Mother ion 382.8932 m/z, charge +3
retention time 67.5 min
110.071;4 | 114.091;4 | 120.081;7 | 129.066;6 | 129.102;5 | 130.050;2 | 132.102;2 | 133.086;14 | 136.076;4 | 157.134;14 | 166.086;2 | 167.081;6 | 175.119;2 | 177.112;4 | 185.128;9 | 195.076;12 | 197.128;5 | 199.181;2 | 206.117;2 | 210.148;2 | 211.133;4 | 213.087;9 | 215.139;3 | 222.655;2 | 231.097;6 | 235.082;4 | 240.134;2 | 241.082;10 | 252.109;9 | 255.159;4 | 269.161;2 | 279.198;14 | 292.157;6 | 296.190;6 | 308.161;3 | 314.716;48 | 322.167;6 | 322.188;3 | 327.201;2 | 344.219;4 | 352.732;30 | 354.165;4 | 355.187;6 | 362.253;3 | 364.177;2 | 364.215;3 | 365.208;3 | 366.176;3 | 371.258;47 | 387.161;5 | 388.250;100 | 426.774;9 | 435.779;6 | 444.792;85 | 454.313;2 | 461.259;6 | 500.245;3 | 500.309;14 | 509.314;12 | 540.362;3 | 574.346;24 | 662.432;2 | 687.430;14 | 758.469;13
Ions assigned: y1 +F = 166.086 | y2 +R = 322.188 | y4^2 +LR = 296.190 | y5^2 +L = 352.732 | y6^2 +A = 388.250 | y7^2 +L = 444.792 | y8^2 +E = 509.314 | y3-NH3 = 461.259 | y4-NH3 = 574.346 | y5-NH3 = 687.430 | y5-NH3^2 = 344.219 | y6-NH3 = 758.469 | y8-H2O^2 = 500.309 | b2-H2O = 241.082 | b3-H2O = 354.165 | a2 = 231.097 | LA-CO internal = 157.134 | LA internal = 185.128 | ALLR internal = 454.313 | immonium F = 120.081
Candidate: EELALLRRF
Confidence: 0.99
Calculated monoisotopic mass: 1145.6557 Da | Precursor mass error: +1.8 ppm | Intensity explained: 56% | Cleavages seen: 7 of 8 | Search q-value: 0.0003 | Protein match: Tumor necrosis factor alpha-induced protein 8-like protein 1 (TNFAIP8L1, Q8WVP5) | Neutral mass: 1145.658 Da

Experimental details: Biological source: Homo sapiens. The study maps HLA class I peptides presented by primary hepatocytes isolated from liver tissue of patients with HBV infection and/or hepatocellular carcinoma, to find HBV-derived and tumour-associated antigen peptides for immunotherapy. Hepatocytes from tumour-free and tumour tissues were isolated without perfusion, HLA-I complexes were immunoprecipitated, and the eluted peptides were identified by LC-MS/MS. Experimental condition: extract: HLA-I bound peptides (immunoprecipitation). No digest: the peptides were measured without adding a protease. Instrument used: Orbitrap Fusion Lumos. Fragmentation used: HCD.